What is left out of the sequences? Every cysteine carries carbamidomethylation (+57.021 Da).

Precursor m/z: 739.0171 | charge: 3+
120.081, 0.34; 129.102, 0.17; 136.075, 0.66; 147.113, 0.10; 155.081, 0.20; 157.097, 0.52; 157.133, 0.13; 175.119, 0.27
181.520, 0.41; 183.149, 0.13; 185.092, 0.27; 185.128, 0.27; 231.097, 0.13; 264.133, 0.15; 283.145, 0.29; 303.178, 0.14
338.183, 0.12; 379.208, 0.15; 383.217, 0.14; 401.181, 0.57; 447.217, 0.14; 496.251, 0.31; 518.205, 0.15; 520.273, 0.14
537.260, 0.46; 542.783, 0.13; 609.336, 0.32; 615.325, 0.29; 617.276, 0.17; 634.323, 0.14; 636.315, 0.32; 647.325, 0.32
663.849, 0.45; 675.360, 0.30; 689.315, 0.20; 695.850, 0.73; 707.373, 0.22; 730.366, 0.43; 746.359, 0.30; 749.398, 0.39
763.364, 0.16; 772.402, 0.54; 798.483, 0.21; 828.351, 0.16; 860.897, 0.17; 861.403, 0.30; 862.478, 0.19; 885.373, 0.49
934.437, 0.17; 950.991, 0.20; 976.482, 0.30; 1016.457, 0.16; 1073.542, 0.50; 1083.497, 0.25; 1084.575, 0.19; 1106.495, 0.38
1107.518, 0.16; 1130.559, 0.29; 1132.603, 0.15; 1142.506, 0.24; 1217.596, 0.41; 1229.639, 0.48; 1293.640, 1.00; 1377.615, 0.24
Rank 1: LAYFTELGDVDDLENHHAR
ID confidence: 99%
Calculated monoisotopic mass: 2214.0342 Da
Backbone bonds with an ion: 10 of 18
Protein match: Membrane protein, putative (TGME49_310000, A0A125YM56)
Measured neutral mass: 2214.029 Da
Residues whose order the peaks leave open: L1-A2, T5-L7, G8-V10, D11-L13, H17-A18
What each peak is:
- Imm-Y, 136.075
- y9, 1106.495
- Imm-F, 120.081
- y15++ iso1, 861.403
- y1, 175.119
- b2, 185.128
- y12, 1377.615
- y12++, 689.315
- y16++, 934.437
- y15++, 860.897
- y6, 763.364
- y5, 634.323
- y4, 520.273
- y3, 383.217
- a2, 157.133
Another precursor seems to contribute: REDGPGSEGLSGPGFYLYTGR/3 at m/z 739.02, with b3 401.181, y4 496.251, y5 609.336, y6 772.402, b8 828.351, b9 885.373, y9 1073.542, y10 1130.559, b12 1142.506, y11 1217.596

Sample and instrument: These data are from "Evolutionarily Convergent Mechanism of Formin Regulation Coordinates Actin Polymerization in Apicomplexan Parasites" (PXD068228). The sample was taken from Toxoplasma gondii ME49. The sample: strain: ME49; extract: in-gel tryptic digest. Protease used: trypsin. Acquisition instrument: Orbitrap Eclipse.